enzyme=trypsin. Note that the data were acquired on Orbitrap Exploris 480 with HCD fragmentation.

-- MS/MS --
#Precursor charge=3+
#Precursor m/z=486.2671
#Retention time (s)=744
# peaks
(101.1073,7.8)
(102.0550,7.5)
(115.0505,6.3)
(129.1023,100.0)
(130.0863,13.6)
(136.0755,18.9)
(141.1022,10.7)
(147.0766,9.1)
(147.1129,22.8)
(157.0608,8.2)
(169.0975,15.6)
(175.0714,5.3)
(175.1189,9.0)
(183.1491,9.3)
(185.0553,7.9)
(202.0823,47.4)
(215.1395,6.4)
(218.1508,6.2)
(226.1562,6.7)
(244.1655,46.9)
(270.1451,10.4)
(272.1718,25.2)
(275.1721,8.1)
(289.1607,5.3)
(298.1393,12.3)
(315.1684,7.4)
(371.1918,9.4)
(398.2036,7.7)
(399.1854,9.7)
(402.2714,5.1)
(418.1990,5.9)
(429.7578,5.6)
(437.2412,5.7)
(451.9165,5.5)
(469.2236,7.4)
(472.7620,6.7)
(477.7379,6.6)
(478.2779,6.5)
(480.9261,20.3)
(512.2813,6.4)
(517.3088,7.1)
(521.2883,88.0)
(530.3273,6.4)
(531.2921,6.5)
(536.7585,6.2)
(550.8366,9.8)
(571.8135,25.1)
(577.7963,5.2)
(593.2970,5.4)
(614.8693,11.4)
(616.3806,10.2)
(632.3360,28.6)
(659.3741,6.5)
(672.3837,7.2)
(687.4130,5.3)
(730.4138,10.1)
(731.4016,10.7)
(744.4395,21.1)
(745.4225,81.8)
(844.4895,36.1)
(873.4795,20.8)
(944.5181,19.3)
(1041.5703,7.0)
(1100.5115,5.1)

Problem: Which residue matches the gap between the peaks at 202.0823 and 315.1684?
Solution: The residue matching the gap of 113.0861 is leucine or isoleucine (L/I), residue mass 113.0841.

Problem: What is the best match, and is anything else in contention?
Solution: SNLTPAEGAVNKAGK
Match confidence: 0.99
Could also be: -

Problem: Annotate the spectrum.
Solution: 147.11: y1+; 275.17: y3+; 517.31: y5+; 616.38: y6+; 687.41: y7+; 744.44: y8+; 873.48: y9+; 437.24: y9++; 944.52: y10+; 472.76: y10++; 1041.57: y11+; 521.29: y11++; 571.81: y12++; 202.08: b2+; 315.17: b3+; 129.10: y1-H2O+; 130.09: y1-NH3+; 512.28: y11-H2O++; 185.06: b2-NH3+; 298.14: b3-NH3+; 398.20: b4-H2O+; 399.19: b4-NH3+; 270.15: internal TPA; 101.11: immonium K; 102.06: immonium E

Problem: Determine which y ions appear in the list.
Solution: y1, y3, y5, y6, y7, y8, y9, y10, y11 and y12.

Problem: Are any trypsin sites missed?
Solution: Total missed: 1 (after K12).